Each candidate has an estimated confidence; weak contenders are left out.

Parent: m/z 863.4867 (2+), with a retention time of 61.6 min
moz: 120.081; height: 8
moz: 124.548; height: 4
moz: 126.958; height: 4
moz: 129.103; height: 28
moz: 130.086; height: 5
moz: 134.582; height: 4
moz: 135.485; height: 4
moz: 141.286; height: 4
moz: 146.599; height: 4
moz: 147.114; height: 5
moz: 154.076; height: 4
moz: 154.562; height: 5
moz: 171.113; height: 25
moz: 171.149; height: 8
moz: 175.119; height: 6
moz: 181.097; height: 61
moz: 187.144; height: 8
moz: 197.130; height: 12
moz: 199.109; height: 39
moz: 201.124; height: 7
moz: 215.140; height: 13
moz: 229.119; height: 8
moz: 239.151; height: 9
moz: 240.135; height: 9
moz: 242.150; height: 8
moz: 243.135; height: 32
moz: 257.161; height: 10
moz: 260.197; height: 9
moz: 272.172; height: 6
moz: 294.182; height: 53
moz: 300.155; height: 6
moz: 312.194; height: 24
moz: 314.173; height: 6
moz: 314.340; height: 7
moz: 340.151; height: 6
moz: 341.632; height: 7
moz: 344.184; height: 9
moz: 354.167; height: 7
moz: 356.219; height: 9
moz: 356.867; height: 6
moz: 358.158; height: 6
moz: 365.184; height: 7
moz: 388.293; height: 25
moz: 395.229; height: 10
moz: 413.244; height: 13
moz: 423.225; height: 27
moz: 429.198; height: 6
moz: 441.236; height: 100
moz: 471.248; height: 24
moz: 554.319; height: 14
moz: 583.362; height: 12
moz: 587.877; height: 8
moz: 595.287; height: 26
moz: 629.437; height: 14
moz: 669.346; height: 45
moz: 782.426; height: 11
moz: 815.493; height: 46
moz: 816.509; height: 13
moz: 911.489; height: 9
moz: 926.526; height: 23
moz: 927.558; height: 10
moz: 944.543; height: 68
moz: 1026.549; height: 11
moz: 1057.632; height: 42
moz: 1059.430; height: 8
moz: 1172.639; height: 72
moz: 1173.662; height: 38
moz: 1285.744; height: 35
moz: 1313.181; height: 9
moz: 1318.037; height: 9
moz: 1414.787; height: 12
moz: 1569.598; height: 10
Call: PTLEIDIEGELQKLK
Conf.: very high, 99%
Modifications: none | Formula: C77H132N18O26 | Theoretical neutral mass: 1724.9560 Da | Intensity explained: 77% | Bonds covered: 11 of 14 | Precursor neutral mass: 1724.959 Da | Residues whose order the peaks leave open: P1-T2, G9-E10, L11-Q12
Peak labels: 147.114 -> y1 +K, 260.197 -> y2 +L, 388.293 -> y3 +K, 629.437 -> y5 +LQ, 815.493 -> y7 +GE, 944.543 -> y8 +E, 1057.632 -> y9 +I, 1172.639 -> y10 +D, 1285.744 -> y11 +I, 1414.787 -> y12 +E, 199.109 -> b2 +PT, 312.194 -> b3 +L, 441.236 -> b4 +E, 554.319 -> b5 +I, 669.346 -> b6 +D, 782.426 -> b7 +I, 911.489 -> b8 +E, 129.103 -> y1-H2O, 130.086 -> y1-NH3, 926.526 -> y8-H2O, 181.097 -> b2-H2O, 294.182 -> b3-H2O, 423.225 -> b4-H2O, 171.113 -> a2, 413.244 -> a4, 187.144 -> int(TL-CO), 197.130 -> int(TL-H2O), 201.124 -> int(ID-CO), 215.140 -> int(TL), 229.119 -> int(ID), 242.150 -> int(LQ), 243.135 -> int(LE), 257.161 -> int(QK), 300.155 -> int(IEG), 344.184 -> int(TLE), 356.219 -> int(LEI), 429.198 -> int(IEGE), 471.248 -> int(LEID)

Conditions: The sample under study is from Homo sapiens. Dissociation method: HCD.